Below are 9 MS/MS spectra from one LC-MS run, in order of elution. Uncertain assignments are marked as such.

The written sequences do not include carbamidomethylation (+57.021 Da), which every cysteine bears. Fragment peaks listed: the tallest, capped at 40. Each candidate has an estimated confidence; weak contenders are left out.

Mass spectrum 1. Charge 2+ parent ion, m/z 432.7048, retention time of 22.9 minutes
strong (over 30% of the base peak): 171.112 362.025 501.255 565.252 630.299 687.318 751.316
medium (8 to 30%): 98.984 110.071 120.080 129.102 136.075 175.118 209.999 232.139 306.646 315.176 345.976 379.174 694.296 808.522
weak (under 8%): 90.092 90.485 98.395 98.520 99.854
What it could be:
  IGEWM(ox)GR 99%
Ions assigned: y6-CH4SO (687.318), y6 (751.316), b2 (171.112), y4 (565.252), y4-CH4SO (501.255), y5-CH4SO (630.299), y1 (175.118), y3 (379.174), y2 (232.139), y5 (694.296), y3-CH4SO (315.176)

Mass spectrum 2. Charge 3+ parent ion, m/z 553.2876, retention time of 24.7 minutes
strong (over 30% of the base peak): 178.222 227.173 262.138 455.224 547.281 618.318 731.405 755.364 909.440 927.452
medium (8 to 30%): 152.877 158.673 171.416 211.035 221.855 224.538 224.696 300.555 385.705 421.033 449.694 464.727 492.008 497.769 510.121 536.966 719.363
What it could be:
  RPTAVDDATLAATAER 90%
Ions assigned: y6 (618.318), y5 (547.281), b9-H2O (909.440), b9-H2O^2 (455.224), b9 (927.452), y7 (731.405), b7 (755.364)

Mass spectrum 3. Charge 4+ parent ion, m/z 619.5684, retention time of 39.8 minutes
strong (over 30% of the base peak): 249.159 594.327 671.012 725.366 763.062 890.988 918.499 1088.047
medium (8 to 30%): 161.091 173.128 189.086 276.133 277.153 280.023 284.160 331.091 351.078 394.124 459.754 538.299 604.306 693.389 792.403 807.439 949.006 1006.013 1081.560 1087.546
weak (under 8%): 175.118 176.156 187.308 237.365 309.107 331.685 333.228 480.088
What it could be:
  TSLYDDPAFQKKYPQYEIIR 90%
Ions assigned: y14^3 (594.327), y14^2 (890.988), y17^3 (725.366), y16^3 (671.012), y7 (918.499), y18^3 (763.062), internal-LY-CO (249.159), a2 (161.091), b2 (189.086), y16^2 (1006.013), y5 (693.389), y8 (1081.560), b3-H2O (284.160), y7^2 (459.754), y17^2 (1087.546), y12^3 (538.299), internal-LY (277.153), internal-FQ (276.133), internal-YDD (394.124), y1 (175.118)

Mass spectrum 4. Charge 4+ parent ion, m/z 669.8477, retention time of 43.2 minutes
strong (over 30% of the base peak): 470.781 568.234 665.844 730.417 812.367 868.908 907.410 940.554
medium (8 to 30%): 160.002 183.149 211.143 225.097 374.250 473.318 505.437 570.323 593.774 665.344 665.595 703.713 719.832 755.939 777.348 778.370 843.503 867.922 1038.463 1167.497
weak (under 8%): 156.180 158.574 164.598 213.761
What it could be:
  HSIDDPIEMEKAADALPIEQVAKR 99%
Ions assigned: y8^2 (470.781), y8 (940.554), y6 (730.417), b5 (568.234), b16^2 (868.908), b8 (907.410), parent-H2O^4 2nd isotope (665.844), b15^2 (812.367), parent-H2O^4 isotope (665.595), parent-H2O^4 (665.344), b10 (1167.497), b7 (778.370), y7 (843.503), y19^3 (703.713), b2 (225.097), internal-PI-CO (183.149), y4 (473.318), internal-PI (211.143), y3 (374.250)

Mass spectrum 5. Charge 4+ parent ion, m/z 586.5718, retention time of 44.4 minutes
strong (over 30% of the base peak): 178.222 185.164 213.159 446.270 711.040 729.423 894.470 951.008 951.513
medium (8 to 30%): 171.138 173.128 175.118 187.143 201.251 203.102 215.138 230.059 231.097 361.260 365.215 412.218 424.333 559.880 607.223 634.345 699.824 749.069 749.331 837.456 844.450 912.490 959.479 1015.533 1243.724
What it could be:
  VLTELDLLRPHPDDPSVTAVR 90%
Ions assigned: y19^3 (711.040), y7 (729.423), a2 (185.164), y17^2 isotope (951.513), y16^2 (894.470), y17^2 (951.008), y4 (446.270), b2 (213.159), internal-TE (231.097), y17^3 (634.345), y8 (844.450), internal-TE-CO (203.102), y9 (959.479), y18^2 (1015.533), y1 (175.118), y7^2 (365.215), internal-LT (215.138), internal-LT-CO (187.143)

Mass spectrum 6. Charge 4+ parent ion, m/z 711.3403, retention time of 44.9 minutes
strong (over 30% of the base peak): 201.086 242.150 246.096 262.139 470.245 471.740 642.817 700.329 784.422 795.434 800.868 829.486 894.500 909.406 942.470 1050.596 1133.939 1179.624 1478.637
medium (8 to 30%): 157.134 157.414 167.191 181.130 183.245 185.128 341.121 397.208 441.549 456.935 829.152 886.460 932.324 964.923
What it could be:
  LANLEATLAETDSNDGDGLGGSTGLGHTR 60%
Ions assigned: y10 (942.470), y17^2 (800.868), y14^2 (642.817), y10^2 (471.740), y4 (470.245), y15^2 (700.329), a2 (157.134), b2 (185.128)

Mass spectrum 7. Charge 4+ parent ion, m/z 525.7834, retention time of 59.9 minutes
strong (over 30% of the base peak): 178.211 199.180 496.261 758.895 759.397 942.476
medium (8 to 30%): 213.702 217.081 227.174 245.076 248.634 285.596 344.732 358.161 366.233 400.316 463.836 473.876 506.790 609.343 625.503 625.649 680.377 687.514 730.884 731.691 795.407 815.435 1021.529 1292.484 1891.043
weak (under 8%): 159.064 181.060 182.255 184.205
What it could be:
  LLDELGLFEKFDALPHSR 90%
Ions assigned: y4 (496.261), y13^2 isotope (759.397), a2 (199.180), y13^2 (758.895), y8 (942.476), y4^2 (248.634), internal-DE (245.076), internal-DE-CO (217.081), y14^2 (815.435), y7 (795.407), b2 (227.174), y5 (609.343), internal-LDE (358.161), y6 (680.377)

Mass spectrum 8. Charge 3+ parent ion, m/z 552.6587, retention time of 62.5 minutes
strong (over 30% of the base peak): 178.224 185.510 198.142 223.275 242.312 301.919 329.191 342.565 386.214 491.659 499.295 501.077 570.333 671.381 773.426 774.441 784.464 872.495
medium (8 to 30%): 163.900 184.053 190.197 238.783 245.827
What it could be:
  FGRLDALVLTALGGPR 90%
Ions assigned: b8 (872.495), y6 (570.333), y7 (671.381), b7 (773.426), y4 (386.214), y5 (499.295), y3 (329.191), y8 (784.464)

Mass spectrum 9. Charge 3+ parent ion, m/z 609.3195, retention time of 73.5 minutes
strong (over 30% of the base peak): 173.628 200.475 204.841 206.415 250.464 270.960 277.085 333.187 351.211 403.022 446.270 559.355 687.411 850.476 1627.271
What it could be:
  ADQYALAATAYQLLTGR 90%
Ions assigned: y4 (446.270), y6 (687.411), y7 (850.476), y5 (559.355), y3 (333.187)

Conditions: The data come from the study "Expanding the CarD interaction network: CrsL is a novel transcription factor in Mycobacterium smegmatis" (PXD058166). The sample originates from Mycolicibacterium smegmatis. Experimental condition: material: cells; genotype: wild type (untagged); time: stationary phase (24 h); medium: Middlebrook 7H9 with 0.2% glycerol and 0.05% Tween 80; extract: anti-FLAG immunoprecipitation eluate. The enzyme used for digestion was trypsin. The instrument was Orbitrap Fusion Lumos, and the fragmentation method was HCD.